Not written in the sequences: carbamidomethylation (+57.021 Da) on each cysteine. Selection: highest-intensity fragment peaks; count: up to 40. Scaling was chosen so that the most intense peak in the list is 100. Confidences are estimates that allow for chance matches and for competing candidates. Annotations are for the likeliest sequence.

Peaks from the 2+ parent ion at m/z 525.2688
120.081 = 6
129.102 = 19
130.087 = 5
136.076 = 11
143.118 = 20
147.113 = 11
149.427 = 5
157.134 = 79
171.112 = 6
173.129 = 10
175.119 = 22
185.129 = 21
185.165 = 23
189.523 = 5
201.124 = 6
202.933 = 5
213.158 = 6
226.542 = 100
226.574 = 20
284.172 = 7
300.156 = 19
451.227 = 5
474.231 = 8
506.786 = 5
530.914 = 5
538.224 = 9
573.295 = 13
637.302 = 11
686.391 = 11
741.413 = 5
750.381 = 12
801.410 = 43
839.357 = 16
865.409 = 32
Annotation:
175.119,y1 +R
538.224,y4 +M[Oxidation]SE
637.302,y5 +V
750.381,y6 +L
865.409,y7 +D
185.129,b2 +AI
300.156,b3 +D
474.231,y4-CH4SO
801.410,y7-CH4SO
157.134,a2
Ranking: {"AIDLVM[Oxidation]SER": "confident"}
Elemental formula: C43H76N12O16S
Theoretical neutral mass: 1048.5223 Da
Bonds covered: 5 of 8
Precursor neutral mass: 1048.523 Da
Order not fixed by the main ion series: A1-I2, M6-E8

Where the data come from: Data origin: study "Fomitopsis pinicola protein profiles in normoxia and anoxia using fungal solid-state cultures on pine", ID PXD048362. The sample was obtained from Fomitopsis pinicola. Proteolysis: trypsin. Mass spectrometer used: Orbitrap Exploris 480.